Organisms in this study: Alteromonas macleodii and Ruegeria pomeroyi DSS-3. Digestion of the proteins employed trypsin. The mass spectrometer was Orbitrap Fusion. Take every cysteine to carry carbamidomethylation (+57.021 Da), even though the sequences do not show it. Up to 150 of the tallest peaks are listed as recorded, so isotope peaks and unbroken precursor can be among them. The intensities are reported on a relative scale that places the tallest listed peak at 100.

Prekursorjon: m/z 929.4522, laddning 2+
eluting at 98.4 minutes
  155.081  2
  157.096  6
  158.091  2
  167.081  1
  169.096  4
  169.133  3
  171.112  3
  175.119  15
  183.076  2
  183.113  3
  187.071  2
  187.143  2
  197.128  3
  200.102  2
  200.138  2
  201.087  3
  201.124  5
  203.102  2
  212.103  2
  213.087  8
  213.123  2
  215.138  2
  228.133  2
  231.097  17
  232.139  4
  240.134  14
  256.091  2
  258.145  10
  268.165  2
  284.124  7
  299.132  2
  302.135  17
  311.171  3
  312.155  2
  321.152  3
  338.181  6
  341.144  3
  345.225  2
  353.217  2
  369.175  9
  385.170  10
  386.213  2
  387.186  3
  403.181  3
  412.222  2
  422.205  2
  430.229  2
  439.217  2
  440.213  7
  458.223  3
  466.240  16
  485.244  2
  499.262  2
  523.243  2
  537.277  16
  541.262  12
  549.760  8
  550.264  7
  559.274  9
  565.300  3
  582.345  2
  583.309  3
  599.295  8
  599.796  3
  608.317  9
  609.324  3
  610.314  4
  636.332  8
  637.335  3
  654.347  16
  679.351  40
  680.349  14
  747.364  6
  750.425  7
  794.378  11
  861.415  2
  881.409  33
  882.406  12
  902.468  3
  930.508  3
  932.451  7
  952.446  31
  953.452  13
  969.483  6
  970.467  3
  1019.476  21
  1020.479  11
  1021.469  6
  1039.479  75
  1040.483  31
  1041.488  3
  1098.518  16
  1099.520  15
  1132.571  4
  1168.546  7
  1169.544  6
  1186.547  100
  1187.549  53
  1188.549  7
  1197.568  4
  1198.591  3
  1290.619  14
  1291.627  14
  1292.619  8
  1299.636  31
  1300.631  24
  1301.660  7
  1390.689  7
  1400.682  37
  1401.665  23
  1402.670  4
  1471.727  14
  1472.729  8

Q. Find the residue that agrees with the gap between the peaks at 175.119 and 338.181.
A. Difference 163.062, in line with tyrosine (Y) (residue mass 163.063).

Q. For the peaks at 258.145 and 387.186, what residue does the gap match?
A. Gap of 129.041 observed, consistent with residue mass 129.043 for glutamate (E).

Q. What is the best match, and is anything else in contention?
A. GVTEATLFSASDAAAGAYR (99%)

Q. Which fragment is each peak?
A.
| m/z | ion |
|---|---|
| 157.096 | b2 |
| 158.091 | y1-NH3 |
| 175.119 | y1 |
| 183.076 | EA-H2O internal |
| 183.113 | VT-H2O internal |
| 187.071 | DA internal |
| 187.143 | TL-CO internal |
| 197.128 | TL-H2O internal |
| 200.102 | AAG internal |
| 201.087 | EA internal |
| 201.124 | VT internal |
| 203.102 | TE-CO internal |
| 213.087 | TE-H2O internal |
| 215.138 | TL internal |
| 231.097 | TE internal |
| 240.134 | b3-H2O |
| 258.145 | b3 |
| 284.124 | TEA-H2O internal |
| 302.135 | TEA internal |
| 321.152 | y2-NH3 |
| 338.181 | y2 |
| 369.175 | b4-H2O |
| 387.186 | b4 |
| 403.181 | TEAT internal |
| 430.229 | a5 |
| 440.213 | b5-H2O |
| 458.223 | b5 |
| 466.240 | y4 |
| 537.277 | y5 |
| 541.262 | b6-H2O |
| 559.274 | b6 |
| 608.317 | y6 |
| 609.324 | y6 iso1 |
| 654.347 | b7-H2O |
| 679.351 | y7 |
| 680.349 | y7 iso1 |
| 794.378 | y8 |
| 881.409 | y9 |
| 882.406 | y9 iso1 |
| 952.446 | y10 |
| 953.452 | y10 iso1 |
| 1021.469 | y11-H2O |
| 1039.479 | y11 |
| 1040.483 | y11 iso1 |
| 1041.488 | y11 iso2 |
| 1168.546 | y12-H2O |
| 1169.544 | y12-H2O iso1 |
| 1186.547 | y12 |
| 1187.549 | y12 iso1 |
| 1188.549 | y12 iso2 |
| 1299.636 | y13 |
| 1300.631 | y13 iso1 |
| 1400.682 | y14 |
| 1471.727 | y15 |
| 1472.729 | y15 iso1 |
Looks chimeric with: AASRPVNDSAEVAQVGTISANGESEIGR (3+), giving y2 232.139, y3 345.225, b4 386.213, y7 747.364, y10 1019.476, b11 1098.518, y13 1290.619